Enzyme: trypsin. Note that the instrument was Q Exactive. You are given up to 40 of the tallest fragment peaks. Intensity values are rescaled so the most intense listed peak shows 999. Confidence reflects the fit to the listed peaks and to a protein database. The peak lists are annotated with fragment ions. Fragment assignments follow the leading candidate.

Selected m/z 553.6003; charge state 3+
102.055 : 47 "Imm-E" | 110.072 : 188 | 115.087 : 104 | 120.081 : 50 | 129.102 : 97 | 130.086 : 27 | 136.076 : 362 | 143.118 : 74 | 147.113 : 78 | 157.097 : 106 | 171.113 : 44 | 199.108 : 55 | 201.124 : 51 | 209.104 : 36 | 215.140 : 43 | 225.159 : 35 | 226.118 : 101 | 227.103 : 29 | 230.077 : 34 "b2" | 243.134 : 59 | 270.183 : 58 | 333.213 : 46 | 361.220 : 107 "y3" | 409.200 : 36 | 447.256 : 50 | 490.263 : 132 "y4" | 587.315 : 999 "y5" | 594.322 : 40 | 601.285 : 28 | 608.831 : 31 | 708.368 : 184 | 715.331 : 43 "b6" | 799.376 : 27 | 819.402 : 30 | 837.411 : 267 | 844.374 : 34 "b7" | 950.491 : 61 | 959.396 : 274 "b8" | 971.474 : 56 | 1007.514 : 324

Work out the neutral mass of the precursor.
With 1.00728 as the proton mass, (m/z − 1.00728) × 3 = 1657.779 Da.

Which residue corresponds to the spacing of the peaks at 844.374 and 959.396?
The gap equals 115.022 and corresponds to aspartate (D), which has a residue mass of 115.027.

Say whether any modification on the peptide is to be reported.
Nope.

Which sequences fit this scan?
DNEKDIEDIPESVR (0.99)

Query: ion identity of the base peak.
m/z 587.315 represents y5, namely the last 5 residues (PESVR), charge 1+.

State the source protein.
Lon protease 1 (lon1, P37945), residues 737 to 750.

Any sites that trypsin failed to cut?
1: after K4.

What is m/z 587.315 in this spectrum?
The ion y5 gives the peak at m/z 587.315; it corresponds to the last 5 residues (PESVR), charge 1+.